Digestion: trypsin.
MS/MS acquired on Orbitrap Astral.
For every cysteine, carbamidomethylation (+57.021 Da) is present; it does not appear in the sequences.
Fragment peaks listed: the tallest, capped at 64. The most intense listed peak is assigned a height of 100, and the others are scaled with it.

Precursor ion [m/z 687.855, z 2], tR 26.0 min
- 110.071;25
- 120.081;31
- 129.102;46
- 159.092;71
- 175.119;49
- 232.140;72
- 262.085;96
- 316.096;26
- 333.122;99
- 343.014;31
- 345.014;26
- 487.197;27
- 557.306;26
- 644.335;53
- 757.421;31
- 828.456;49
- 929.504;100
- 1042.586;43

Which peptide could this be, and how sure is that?
M[Oxidation]NALTALSPLDGR, 99%

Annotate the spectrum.
175.119 y1, 232.140 y2, 557.306 y5, 644.335 y6, 757.421 y7, 828.456 y8, 929.504 y9, 1042.586 y10, 262.085 b2, 333.122 b3, 316.096 b3-NH3

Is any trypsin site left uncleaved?
None were missed.